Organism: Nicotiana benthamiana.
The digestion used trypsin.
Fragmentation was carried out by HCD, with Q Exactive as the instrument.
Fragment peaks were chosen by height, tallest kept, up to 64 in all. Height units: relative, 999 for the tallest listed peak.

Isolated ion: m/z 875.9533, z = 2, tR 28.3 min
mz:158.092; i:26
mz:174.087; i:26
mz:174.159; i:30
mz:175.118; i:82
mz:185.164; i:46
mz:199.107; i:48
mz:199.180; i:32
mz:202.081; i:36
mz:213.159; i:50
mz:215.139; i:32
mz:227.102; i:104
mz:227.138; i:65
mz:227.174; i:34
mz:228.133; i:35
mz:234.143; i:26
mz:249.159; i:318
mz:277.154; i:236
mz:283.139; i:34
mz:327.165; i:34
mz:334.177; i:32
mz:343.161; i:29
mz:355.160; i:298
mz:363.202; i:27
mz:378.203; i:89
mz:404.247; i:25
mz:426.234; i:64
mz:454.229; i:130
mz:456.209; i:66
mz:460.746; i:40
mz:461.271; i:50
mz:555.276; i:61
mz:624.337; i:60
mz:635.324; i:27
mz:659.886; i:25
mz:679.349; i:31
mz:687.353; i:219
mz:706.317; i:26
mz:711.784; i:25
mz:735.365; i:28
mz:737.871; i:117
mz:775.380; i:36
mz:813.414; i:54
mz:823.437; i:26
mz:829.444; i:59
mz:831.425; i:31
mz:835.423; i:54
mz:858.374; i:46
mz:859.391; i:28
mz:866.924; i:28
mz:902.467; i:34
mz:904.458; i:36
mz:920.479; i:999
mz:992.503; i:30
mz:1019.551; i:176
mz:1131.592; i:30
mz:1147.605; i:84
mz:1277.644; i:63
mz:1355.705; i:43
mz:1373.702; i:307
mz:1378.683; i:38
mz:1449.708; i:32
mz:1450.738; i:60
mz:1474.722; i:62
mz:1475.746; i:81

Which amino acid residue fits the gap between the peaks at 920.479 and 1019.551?
gap=99.072; residue=valine (V); residue mass=99.068

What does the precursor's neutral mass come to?
(m/z − 1.00728) × 2 = 1749.892 Da.

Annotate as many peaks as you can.
- y2 +SK, 234.14
- y4 +GL, 404.25
- y5 +G, 461.27
- y6 +Y, 624.34
- y8 +AQ, 823.44
- y9 +P, 920.48
- y9 2+, 460.75
- y10 +V, 1019.55
- y11 +Q, 1147.61
- y13 +PE, 1373.70
- y13 2+, 687.35
- y14 2+ +T, 737.87
- b2 +YI, 277.15
- b3 +T, 378.20
- b7, 831.43
- y7-NH3, 735.37
- y9-H2O, 902.47
- y13-H2O, 1355.71
- b7-H2O, 813.41
- a2, 249.16
- int TP, 199.11
- int IT, 215.14
- int PE, 227.10
- int QV, 228.13
- int PEQ, 355.16
- int PEQV, 454.23
- int TPEQ, 456.21

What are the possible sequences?
YITPEQVPAQYGGLSK
P(correct): 99%
Other contenders: none